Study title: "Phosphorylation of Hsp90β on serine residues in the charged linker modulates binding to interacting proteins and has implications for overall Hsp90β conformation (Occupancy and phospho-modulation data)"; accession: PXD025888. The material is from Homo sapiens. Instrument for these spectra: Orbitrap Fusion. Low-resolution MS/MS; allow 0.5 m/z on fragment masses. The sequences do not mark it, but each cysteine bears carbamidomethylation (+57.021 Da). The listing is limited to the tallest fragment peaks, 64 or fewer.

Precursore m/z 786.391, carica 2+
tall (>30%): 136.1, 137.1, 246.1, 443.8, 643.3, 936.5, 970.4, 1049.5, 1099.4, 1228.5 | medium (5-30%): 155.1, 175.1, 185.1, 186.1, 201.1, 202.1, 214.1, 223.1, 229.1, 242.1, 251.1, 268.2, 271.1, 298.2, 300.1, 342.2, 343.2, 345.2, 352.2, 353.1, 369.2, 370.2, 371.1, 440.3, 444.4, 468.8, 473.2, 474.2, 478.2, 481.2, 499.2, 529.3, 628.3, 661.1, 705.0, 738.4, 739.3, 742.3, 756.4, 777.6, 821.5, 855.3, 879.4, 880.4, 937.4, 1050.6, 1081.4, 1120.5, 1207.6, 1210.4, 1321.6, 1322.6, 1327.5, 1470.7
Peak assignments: 155.1 is y(1); 268.2 is y(2); 369.2 is y(3); 529.3 is y(4); 643.3 is y(5); 742.3 is y(6); 879.4 is y(7); 440.3 is y(7)²⁺; 936.5 is y(8); 468.8 is y(8)²⁺; 1049.5 is y(9); 1120.5 is y(10); 1207.6 is y(11); 1321.6 is y(12); 705.0 is y(13)²⁺; 251.1 is b(2); 137.1 is y(1)-H2O; 352.2 is y(3)-NH3; 223.1 is a(2); 777.6 is prec-H2O²⁺; 880.4 is y(7) 13C; 937.4 is y(8) 13C; 1050.6 is y(9) 13C; 1322.6 is y(12) 13C
Sequences that fit:
1) YSNSALGHVNCTIK[Label:13C(6)15N(2)] [99%]
PTMs: a heavy SILAC label on K14
Molecular formula: C60[13C]6H106N18[15N]2O22S
Matched intensity: 37%
Protein: Reticulon-4 (RTN4, Q9NQC3)
Protein's organism: Homo sapiens
Measured neutral mass: 1570.767 Da
Residues whose order the peaks leave open: none